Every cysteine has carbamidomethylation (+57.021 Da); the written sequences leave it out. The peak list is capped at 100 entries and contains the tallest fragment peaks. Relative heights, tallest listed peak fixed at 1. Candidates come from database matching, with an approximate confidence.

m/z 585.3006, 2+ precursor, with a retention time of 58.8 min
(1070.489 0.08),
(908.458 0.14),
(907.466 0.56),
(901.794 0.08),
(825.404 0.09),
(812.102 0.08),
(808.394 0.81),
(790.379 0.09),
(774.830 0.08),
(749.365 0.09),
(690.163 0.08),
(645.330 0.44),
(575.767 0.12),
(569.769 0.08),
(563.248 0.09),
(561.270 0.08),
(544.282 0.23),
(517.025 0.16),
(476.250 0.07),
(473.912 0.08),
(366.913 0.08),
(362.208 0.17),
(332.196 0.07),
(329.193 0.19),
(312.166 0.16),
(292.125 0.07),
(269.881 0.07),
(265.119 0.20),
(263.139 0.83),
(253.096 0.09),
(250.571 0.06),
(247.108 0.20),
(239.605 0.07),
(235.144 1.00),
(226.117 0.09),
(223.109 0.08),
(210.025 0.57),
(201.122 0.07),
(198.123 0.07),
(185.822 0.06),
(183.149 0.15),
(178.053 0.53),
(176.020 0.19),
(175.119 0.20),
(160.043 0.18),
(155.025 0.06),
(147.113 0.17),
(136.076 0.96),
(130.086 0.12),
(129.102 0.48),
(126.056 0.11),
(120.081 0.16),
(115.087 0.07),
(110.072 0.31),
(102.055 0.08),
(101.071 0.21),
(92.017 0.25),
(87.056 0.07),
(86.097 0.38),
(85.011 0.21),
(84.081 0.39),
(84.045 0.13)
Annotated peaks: y1 175.119, y3 329.193, y5 544.282, y6 645.330, y7 808.394, y8 907.466, b2 263.139, b3 362.208, y3-NH3 312.166, y7-H2O 790.379, a2 235.144, internal-QP-CO 198.123, internal-QP 226.117, internal-YT-H2O 247.108, internal-YT 265.119, imm(Q-NH3) 84.045, imm(Q) 101.071, imm(Y) 136.076
Leading candidate: VYVYTSQPGR
Probability correct: 99%
PTMs: none
Theoretical neutral mass: 1168.5877 Da
Error: -0.9 ppm
Bond coverage: 6 of 9
Measured neutral mass: 1168.587 Da
Stretches of unproven order: V1-Y2, S6-Q7, P8-G9

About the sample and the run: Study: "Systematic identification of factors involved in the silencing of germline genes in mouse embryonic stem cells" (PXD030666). Sample origin: Mus musculus. The study seeks factors that silence germline genes in mouse embryonic stem cells, using a genome-wide CRISPR knockout screen with a Dazl-GFP reporter. For proteomics, endogenous USP7 was immunoprecipitated from wild-type and Usp7-knockout embryonic stem cells in three independent experiments. The knockout cells serve as the negative control for identifying USP7 interactors. Sample details: material: embryonic stem cells; genotype: Usp7 knockout; treatment: anti-USP7 immunoprecipitation; extract: USP7 immunoprecipitate. Proteins were proteolysed with trypsin. The spectra were recorded on Q Exactive Plus.